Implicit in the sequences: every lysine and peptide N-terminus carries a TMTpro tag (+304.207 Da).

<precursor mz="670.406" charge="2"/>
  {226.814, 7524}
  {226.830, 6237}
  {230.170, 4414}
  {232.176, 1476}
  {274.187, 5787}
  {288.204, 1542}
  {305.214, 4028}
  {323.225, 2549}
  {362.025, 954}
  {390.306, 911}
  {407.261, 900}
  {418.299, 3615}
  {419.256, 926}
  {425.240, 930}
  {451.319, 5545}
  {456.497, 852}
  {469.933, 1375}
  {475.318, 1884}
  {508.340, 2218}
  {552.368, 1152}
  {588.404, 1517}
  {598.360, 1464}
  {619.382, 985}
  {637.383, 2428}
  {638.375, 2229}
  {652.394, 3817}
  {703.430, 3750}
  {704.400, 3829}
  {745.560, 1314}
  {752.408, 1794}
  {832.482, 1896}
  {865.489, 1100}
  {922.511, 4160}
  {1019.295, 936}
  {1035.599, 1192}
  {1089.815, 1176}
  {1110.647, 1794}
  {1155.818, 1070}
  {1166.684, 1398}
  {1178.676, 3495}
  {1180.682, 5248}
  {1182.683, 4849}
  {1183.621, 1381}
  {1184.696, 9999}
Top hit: LGLDEGK, probability 99%
Mods: only the fixed ones; Calculated monoisotopic mass: 1338.8004 Da; Explained intensity: 28%; Bond coverage: 6 of 6; Order not shown by the fragments: none
Assigned peaks:
intact tag 305.214
a1 390.306
b1 418.299
y1 451.319
b2 475.318
y2 508.340
b3 588.404
y3 637.383
b4 703.430
y4 752.408
y5 865.489
y6 922.511

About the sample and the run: The peptides result from digestion with trypsin. MS instrument: Orbitrap Fusion Lumos.